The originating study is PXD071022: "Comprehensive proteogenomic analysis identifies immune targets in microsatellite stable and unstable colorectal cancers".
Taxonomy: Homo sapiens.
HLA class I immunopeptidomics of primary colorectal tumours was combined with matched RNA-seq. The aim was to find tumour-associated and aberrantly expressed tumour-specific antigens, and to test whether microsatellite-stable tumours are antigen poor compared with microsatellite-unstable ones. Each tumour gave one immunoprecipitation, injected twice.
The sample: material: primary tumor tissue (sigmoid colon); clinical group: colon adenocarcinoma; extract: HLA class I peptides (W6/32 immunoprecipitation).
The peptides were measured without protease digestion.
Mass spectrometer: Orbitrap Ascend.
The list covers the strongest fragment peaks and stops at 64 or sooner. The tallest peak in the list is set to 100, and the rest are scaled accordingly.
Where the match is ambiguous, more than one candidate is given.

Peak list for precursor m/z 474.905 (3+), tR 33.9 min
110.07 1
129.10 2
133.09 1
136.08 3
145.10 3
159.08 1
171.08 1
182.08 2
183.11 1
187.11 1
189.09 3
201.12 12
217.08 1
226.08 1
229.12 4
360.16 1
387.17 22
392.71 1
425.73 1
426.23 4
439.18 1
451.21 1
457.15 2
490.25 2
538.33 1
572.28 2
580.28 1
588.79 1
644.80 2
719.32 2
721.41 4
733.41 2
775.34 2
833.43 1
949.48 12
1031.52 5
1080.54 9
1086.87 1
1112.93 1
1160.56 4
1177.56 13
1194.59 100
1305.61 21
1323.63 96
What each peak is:
| m/z | ion |
|---|---|
| 182.08 | y(1)+ +Y |
| 721.41 | y(5)+ |
| 425.73 | y(6)++ +E |
| 490.25 | y(7)++ +E |
| 1080.54 | y(8)+ +T |
| 1194.59 | y(9)+ +N |
| 1323.63 | y(10)+ +E |
| 229.12 | b(2)+ +VE |
| 833.43 | y(6)-NH3+ |
| 1177.56 | y(9)-NH3+ |
| 588.79 | y(9)-H2O++ |
| 1305.61 | y(10)-H2O+ |
| 201.12 | a(2)+ |
| 136.08 | imm(Y) |
Possible sequences:
1. VENTEENRRLY, very strong
Mods: none | Formula: C59H95N19O22 | Calculated mass: 1421.6899 Da | Cleavages seen: 7 of 10 | Protein: Fructose-bisphosphate aldolase C (ALDOC, P09972) | Taxon: Homo sapiens | Neutral mass: 1421.693 Da | Order not fixed by the main ion series: N7-L10